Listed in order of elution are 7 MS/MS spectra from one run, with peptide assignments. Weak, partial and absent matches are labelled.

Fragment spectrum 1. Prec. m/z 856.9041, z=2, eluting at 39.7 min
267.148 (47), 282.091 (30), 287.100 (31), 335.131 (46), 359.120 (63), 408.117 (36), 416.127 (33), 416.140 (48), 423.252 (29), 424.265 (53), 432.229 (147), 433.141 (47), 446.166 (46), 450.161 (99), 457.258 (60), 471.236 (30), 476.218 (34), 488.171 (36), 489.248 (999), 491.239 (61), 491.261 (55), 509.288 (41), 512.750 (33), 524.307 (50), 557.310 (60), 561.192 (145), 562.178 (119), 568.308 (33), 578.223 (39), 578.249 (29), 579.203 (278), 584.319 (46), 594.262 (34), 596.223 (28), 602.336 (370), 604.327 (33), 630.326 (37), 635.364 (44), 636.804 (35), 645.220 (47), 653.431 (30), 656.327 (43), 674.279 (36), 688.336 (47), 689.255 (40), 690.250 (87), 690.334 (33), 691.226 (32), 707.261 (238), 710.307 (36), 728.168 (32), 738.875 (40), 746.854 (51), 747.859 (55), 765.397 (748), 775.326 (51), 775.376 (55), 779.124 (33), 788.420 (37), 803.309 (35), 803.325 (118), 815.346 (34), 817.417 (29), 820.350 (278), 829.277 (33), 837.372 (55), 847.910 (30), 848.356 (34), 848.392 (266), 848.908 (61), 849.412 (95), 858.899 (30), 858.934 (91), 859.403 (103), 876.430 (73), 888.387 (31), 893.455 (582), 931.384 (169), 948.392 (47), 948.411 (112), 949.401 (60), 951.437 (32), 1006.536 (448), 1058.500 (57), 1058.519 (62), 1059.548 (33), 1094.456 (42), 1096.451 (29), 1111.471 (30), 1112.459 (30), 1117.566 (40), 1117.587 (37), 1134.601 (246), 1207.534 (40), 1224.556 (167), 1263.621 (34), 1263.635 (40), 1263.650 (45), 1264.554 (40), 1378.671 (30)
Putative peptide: YGNDEQLQYIGPGMK (confidence 99%)
Ions assigned: 287.100 -> int. GND, 335.131 -> b3, 359.120 -> int. NDE, 416.140 -> int. GNDE, 432.229 -> y4, 433.141 -> b4-NH3, 450.161 -> b4, 489.248 -> y5, 561.192 -> b5-H2O, 562.178 -> b5-NH3, 579.203 -> b5, 602.336 -> y6, 689.255 -> b6-H2O, 707.261 -> b6, 746.854 -> y13²⁺, 765.397 -> y7, 775.376 -> y14²⁺, 803.325 -> b7-NH3, 820.350 -> b7, 847.910 -> parent-H2O²⁺, 848.392 -> parent-NH3²⁺, 876.430 -> y8-NH3, 893.455 -> y8, 931.384 -> b8-NH3, 948.411 -> b8, 1006.536 -> y9, 1094.456 -> b9-NH3, 1111.471 -> b9, 1117.566 -> y10-NH3, 1134.601 -> y10, 1207.534 -> b10-NH3, 1224.556 -> b10, 1263.635 -> y11, 1264.554 -> b11-NH3, 1378.671 -> y12

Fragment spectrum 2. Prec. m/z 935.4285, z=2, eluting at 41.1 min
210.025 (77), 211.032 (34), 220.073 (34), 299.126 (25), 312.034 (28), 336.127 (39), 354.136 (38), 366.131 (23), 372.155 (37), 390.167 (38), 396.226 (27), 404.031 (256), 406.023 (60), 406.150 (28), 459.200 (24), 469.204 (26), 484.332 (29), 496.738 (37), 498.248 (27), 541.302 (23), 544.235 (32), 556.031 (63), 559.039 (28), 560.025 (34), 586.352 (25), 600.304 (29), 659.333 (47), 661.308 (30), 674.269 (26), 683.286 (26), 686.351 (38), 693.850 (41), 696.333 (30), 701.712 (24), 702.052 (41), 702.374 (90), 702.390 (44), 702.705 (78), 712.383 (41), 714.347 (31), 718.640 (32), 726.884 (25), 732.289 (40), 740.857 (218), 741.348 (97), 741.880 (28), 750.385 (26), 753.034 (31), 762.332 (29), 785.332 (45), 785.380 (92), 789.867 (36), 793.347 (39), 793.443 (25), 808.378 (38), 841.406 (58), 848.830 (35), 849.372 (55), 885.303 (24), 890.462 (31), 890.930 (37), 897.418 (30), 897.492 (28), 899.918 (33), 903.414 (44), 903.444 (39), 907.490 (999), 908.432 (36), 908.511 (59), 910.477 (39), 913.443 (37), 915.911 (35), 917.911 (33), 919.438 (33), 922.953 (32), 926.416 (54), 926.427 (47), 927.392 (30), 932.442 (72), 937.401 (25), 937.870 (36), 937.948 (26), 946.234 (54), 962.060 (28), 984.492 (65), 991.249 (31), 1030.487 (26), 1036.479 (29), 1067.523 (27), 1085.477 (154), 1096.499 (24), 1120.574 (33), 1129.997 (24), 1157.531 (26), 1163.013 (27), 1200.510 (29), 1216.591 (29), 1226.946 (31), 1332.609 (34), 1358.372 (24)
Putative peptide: AGSSSPLNAGAATC(cam)MLM(ox)SK (confidence 50%); AGSSSPLNAGAATC(cam)M(ox)LMSK (confidence 35%)
Too few site-determining ions to place the modification firmly.
Ions assigned (best match): 372.155 -> b5-H2O, 390.167 -> b5, 469.204 -> b6-H2O, 600.304 -> b7, 686.351 -> a8, 696.333 -> b8-H2O, 714.347 -> b8, 740.857 -> y14²⁺, 785.332 -> y6, 785.380 -> b9, 899.918 -> y18²⁺, 913.443 -> b11, 926.427 -> parent-H2O²⁺, 984.492 -> b12, 1067.523 -> b13-H2O, 1085.477 -> y10

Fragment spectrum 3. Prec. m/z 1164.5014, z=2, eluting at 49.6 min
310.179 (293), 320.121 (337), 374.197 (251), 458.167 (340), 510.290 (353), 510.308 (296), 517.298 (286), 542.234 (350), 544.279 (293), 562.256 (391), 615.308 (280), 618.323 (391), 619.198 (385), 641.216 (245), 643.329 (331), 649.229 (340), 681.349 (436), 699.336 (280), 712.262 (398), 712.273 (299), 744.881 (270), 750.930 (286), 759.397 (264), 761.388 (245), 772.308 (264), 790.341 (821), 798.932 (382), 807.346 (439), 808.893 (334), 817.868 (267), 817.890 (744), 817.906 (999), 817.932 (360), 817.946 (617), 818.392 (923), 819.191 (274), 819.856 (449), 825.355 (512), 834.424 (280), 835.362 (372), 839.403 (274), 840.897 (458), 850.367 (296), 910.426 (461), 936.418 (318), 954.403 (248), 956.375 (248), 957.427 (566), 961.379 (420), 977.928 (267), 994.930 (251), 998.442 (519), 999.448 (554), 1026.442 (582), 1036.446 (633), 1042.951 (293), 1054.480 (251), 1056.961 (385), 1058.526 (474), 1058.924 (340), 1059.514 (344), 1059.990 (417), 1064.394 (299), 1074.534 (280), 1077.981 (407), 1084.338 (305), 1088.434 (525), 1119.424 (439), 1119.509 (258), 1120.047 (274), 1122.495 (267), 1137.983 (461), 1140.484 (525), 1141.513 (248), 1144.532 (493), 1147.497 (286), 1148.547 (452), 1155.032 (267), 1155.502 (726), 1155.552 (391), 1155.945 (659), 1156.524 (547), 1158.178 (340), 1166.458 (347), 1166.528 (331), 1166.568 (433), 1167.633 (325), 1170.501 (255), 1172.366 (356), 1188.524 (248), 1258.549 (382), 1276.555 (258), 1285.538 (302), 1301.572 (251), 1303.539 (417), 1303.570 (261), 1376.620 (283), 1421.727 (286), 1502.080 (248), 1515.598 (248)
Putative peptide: SSGTESYLEWYDNDGNSLYK (confidence 99%)
Ions assigned: 310.179 -> y2, 510.290 -> y4, 681.349 -> y6, 712.273 -> b7, 807.346 -> b8-H2O, 825.355 -> b8, 910.426 -> y8, 954.403 -> b9, 998.442 -> y16²⁺, 1122.495 -> b10-H2O, 1140.484 -> b10, 1155.502 -> parent-H2O²⁺, 1170.501 -> y10-H2O, 1188.524 -> y10, 1285.538 -> b11-H2O, 1303.539 -> b11, 1515.598 -> b13-NH3

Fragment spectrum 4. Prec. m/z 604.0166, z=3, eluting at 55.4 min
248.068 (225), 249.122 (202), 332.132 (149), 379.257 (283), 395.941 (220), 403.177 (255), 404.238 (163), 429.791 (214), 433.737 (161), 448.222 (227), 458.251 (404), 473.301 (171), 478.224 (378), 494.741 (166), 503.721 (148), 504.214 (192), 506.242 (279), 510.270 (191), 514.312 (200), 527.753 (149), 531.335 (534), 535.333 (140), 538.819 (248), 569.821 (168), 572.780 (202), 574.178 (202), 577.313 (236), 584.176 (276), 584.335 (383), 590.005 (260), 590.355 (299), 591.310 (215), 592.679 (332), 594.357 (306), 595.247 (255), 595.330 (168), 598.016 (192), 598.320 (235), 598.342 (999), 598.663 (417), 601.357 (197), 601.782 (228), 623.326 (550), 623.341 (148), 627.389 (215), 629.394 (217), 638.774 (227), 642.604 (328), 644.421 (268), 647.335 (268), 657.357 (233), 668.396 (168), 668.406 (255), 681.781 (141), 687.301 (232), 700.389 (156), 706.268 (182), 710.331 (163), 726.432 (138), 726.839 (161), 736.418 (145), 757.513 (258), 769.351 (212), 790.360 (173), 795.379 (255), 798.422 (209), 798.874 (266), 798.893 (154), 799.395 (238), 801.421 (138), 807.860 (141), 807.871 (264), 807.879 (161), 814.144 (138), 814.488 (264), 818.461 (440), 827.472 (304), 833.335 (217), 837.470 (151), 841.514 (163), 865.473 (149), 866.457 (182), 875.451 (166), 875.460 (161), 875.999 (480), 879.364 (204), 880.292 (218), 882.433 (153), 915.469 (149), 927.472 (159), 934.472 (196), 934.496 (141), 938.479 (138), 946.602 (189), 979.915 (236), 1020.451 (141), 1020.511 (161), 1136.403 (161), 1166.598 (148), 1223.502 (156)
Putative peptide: RAFTFLESTLISLRR (confidence 99%)
Ions assigned: 379.257 -> y6²⁺, 458.251 -> b4-H2O, 473.301 -> y8²⁺, 514.312 -> y4-NH3, 531.335 -> y4, 594.357 -> y10²⁺, 598.016 -> parent-H2O³⁺, 598.342 -> parent-NH3³⁺, 623.326 -> b5, 627.389 -> y5-NH3, 644.421 -> y5, 736.418 -> b6, 757.513 -> y6, 818.461 -> b14²⁺, 827.472 -> y14²⁺, 841.514 -> y7-NH3, 865.473 -> b7, 934.472 -> b8-H2O, 1166.598 -> b10

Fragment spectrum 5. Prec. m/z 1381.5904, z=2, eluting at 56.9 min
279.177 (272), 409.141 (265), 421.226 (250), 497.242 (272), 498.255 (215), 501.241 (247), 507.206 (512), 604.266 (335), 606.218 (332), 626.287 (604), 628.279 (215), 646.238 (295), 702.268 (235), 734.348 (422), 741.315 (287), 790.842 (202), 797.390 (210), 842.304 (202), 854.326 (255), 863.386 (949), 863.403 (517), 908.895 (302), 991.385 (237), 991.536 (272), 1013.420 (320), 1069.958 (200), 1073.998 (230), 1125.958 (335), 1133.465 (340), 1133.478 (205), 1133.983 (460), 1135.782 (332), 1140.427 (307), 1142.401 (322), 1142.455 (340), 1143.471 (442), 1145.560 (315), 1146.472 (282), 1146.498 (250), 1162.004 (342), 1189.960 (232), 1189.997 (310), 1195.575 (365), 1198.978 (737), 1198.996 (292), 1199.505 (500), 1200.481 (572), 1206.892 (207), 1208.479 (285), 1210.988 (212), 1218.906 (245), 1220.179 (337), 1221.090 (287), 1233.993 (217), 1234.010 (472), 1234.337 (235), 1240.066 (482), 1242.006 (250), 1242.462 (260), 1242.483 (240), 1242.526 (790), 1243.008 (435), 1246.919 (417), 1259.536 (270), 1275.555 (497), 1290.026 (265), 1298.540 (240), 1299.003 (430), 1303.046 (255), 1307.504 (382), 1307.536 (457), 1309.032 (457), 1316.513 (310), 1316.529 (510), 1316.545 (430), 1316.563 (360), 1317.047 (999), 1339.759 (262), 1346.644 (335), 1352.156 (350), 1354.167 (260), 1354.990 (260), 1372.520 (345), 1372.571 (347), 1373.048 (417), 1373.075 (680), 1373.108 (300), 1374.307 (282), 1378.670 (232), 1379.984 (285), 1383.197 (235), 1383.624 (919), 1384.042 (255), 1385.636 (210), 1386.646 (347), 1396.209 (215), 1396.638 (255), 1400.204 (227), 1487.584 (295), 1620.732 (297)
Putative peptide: EYDVAREPGEEPTFEEEEEMSFL (confidence 99%)
Ions assigned: 497.242 -> y4, 507.206 -> b4, 604.266 -> int. PTFEE, 626.287 -> y5, 734.348 -> b6, 863.386 -> b7, 1013.420 -> y8, 1133.465 -> b19²⁺, 1142.455 -> y9, 1146.498 -> b10, 1189.997 -> b20-H2O²⁺, 1198.996 -> b20²⁺, 1199.505 -> b20²⁺ M+1, 1233.993 -> b21-NH3²⁺, 1242.526 -> b21²⁺, 1275.555 -> b11, 1307.536 -> b22-NH3²⁺, 1317.047 -> y22²⁺, 1372.571 -> parent-H2O²⁺, 1373.075 -> parent-NH3²⁺, 1620.732 -> b14

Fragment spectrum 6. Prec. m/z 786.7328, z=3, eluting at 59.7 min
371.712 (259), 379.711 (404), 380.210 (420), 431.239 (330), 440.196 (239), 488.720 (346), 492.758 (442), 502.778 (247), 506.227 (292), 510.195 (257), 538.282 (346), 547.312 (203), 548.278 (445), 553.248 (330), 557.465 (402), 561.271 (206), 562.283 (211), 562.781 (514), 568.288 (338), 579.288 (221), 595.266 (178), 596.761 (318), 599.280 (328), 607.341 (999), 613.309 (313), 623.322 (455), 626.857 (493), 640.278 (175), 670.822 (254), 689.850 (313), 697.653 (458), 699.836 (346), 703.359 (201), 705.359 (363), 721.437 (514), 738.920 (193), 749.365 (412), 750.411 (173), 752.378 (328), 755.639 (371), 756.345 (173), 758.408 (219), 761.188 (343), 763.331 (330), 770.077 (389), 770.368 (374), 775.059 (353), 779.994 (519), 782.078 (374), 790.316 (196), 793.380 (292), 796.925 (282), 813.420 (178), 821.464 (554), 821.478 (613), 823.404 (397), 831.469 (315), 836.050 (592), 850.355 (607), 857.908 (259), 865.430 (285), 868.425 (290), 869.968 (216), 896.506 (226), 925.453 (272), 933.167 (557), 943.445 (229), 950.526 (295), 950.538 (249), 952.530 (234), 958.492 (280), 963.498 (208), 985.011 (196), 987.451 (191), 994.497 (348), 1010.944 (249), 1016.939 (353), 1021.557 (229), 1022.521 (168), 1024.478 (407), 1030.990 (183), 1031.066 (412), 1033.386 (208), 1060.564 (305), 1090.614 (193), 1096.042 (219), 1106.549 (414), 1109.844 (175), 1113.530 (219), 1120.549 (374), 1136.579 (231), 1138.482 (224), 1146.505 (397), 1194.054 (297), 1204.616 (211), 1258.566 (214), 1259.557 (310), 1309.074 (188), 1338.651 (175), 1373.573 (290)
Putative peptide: GVIVHPM(ox)ITEEDAETIAEFLK (confidence 90%)
Ions assigned: 502.778 -> y9-NH3²⁺, 538.282 -> b10-H2O²⁺, 607.341 -> y5, 750.411 -> b7, 821.478 -> y7, 950.526 -> y8, 1021.557 -> y9, 1106.549 -> b20²⁺, 1136.579 -> y10, 1204.616 -> b11-H2O

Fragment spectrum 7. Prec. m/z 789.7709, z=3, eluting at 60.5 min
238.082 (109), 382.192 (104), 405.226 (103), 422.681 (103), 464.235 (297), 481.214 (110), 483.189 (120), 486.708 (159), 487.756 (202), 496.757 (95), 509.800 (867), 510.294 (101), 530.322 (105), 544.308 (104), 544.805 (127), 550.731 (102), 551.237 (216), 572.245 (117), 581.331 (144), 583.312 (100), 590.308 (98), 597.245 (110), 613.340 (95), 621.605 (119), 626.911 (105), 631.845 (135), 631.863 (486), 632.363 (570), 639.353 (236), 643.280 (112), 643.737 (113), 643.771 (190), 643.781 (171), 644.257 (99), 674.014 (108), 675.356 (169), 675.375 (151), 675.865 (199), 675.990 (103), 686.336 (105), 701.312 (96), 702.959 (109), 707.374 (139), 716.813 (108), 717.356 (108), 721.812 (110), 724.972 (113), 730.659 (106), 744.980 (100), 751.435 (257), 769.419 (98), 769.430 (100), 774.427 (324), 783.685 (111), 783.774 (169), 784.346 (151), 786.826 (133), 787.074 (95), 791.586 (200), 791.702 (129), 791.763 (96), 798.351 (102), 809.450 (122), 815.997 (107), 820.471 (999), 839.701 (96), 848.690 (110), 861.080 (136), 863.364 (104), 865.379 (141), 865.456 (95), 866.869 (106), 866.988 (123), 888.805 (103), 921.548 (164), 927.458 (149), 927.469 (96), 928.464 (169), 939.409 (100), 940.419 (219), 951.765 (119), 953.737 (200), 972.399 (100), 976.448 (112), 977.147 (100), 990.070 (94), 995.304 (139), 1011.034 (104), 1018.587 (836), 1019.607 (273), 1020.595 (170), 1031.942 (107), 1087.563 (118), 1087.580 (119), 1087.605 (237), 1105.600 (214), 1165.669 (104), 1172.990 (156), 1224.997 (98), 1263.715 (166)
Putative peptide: IAGSHIAGIPTSPFPGIIGTSVFK (confidence 90%)
Ions assigned: 509.800 -> y10²⁺, 544.308 -> b12-H2O²⁺, 544.805 -> b12-H2O²⁺ M+1, 581.331 -> y5, 631.863 -> y12²⁺, 632.363 -> b7-H2O, 675.356 -> b14²⁺, 675.375 -> y13²⁺, 707.374 -> b8, 751.435 -> y7, 774.427 -> y15²⁺, 783.774 -> parent-H2O³⁺, 820.471 -> b9, 921.548 -> y9, 1018.587 -> b11, 1087.580 -> b12-H2O, 1105.600 -> b12, 1165.669 -> y11

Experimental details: Source organism: Candidatus Lokiarchaeum ossiferum. Conditions of this sample: material: formaldehyde-crosslinked cell lysate; treatment: IgG beads (control); extract: immunoprecipitation, on-bead digest. Protease used: trypsin. Instrument | timsTOF HT.